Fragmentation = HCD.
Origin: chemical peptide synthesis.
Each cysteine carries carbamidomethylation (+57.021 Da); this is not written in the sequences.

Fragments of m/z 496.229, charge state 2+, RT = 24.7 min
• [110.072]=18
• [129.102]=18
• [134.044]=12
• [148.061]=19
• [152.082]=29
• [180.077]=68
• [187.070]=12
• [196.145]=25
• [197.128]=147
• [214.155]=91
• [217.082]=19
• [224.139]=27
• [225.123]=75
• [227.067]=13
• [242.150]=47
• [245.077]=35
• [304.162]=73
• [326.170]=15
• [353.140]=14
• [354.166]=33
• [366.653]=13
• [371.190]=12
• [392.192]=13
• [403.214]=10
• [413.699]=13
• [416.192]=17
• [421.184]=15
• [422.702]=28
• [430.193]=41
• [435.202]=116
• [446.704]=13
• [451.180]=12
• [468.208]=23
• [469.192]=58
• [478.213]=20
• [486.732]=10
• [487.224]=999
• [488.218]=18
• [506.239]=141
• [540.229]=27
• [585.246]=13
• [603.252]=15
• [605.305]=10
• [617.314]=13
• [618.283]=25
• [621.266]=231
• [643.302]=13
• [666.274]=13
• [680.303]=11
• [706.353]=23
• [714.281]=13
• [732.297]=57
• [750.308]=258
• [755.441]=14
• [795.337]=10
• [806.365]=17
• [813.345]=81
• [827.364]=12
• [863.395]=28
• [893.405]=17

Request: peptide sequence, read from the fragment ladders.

Since the precursor at m/z 496.229 has charge 2+, its neutral mass is 990.443 Da.

Starting from water plus a proton (19.018), the y series reads from the C-terminus:
y1 148.061: +129.043 = E
y2 304.162: +156.101 = R
y3 435.202: +131.040 = M
y4 506.239: +71.037 = A
y5 621.266: +115.027 = D
y6 750.308: +129.042 = E
y7 863.395: +113.087 = L/I
From the final y ion to the whole peptide (MH+): 128.06 = Q

b ladder, read from the N-terminal end, beginning with a proton (1.007):
b2 242.150: +241.143 = a gap that could be L/I + Q
b3 371.190: +129.040 = E

matched_peptide = QLEDAMRE; calculated_mass = 990.444 Da. The masses do not tell L from I, so that choice is not read from the ladders.

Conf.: 0.99
Assignments:
- 148.061: y1
- 187.070: internal DA
- 214.155: a2
- 217.082: internal ED-CO
- 224.139: b2-H2O
- 225.123: b2-NH3
- 227.067: internal ED-H2O
- 242.150: b2
- 245.077: internal ED
- 304.162: y2
- 354.166: b3-NH3
- 366.653: y6-H2O++
- 371.190: b3
- 413.699: b7-H2O++
- 422.702: b7++
- 435.202: y3
- 468.208: b4-H2O
- 469.192: b4-NH3
- 487.224: parent-H2O++
- 506.239: y4
- 540.229: b5-NH3
- 603.252: y5-H2O
- 621.266: y5
- 732.297: y6-H2O
- 750.308: y6
- 827.364: b7-NH3
- 863.395: y7